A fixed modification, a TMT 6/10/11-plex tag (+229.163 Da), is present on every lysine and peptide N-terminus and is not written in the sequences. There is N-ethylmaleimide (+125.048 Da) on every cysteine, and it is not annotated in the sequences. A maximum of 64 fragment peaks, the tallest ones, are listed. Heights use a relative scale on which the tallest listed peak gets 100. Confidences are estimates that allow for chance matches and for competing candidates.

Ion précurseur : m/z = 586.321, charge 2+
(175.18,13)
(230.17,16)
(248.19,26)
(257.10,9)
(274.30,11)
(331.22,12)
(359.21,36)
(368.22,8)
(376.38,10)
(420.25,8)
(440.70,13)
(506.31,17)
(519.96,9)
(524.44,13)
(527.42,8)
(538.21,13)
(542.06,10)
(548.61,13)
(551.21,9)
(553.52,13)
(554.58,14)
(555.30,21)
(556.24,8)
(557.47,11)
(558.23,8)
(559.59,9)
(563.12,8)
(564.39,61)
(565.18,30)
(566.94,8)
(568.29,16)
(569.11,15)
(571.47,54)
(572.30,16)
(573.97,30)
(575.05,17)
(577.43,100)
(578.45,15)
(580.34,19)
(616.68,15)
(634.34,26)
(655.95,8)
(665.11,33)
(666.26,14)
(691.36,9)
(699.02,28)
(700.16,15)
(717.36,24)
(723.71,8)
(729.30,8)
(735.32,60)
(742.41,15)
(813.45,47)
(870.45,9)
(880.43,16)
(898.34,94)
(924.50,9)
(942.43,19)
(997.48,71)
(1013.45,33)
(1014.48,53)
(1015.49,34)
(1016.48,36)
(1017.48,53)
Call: EFQTYVR
Estimated confidence: very strong
Next best: nothing close
Cleavages seen: 6 of 6; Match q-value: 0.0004; Protein match: AP-3 complex subunit beta-1 (Ap3b1, Q9Z1T1); Organism: Mus musculus
Explained peaks:
(175.18,13) [y1]
(230.17,16) [none]
(248.19,26) [none]
(257.10,9) [none]
(274.30,11) [y2]
(331.22,12) [a1]
(359.21,36) [b1]
(368.22,8) [none]
(376.38,10) [none]
(420.25,8) [y3-NH3]
(440.70,13) [none]
(506.31,17) [b2]
(519.96,9) [none]
(524.44,13) [none]
(527.42,8) [none]
(538.21,13) [y4]
(542.06,10) [none]
(548.61,13) [none]
(551.21,9) [none]
(553.52,13) [none]
(554.58,14) [none]
(555.30,21) [none]
(556.24,8) [none]
(557.47,11) [none]
(558.23,8) [none]
(559.59,9) [none]
(563.12,8) [none]
(564.39,61) [none]
(565.18,30) [none]
(566.94,8) [none]
(568.29,16) [none]
(569.11,15) [none]
(571.47,54) [none]
(572.30,16) [none]
(573.97,30) [none]
(575.05,17) [none]
(577.43,100) [precursor-H2O^2]
(578.45,15) [none]
(580.34,19) [none]
(616.68,15) [none]
(634.34,26) [b3]
(655.95,8) [none]
(665.11,33) [none]
(666.26,14) [none]
(691.36,9) [none]
(699.02,28) [none]
(700.16,15) [none]
(717.36,24) [b4-H2O]
(723.71,8) [none]
(729.30,8) [none]
(735.32,60) [b4]
(742.41,15) [none]
(813.45,47) [y6]
(870.45,9) [a5]
(880.43,16) [b5-H2O]
(898.34,94) [b5]
(924.50,9) [none]
(942.43,19) [none]
(997.48,71) [b6]
(1013.45,33) [none]
(1014.48,53) [none]
(1015.49,34) [none]
(1016.48,36) [none]
(1017.48,53) [none]

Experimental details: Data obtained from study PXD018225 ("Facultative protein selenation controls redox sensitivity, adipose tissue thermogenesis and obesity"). Sample species: Mus musculus. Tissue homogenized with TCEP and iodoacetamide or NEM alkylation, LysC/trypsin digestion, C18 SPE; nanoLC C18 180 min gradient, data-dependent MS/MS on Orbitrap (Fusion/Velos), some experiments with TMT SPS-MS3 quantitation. The enzyme used for digestion was trypsin. Fragmentation was carried out by CID, with LTQ Orbitrap Velos as the instrument. Fragment masses are of low resolution, good to about 0.5 m/z.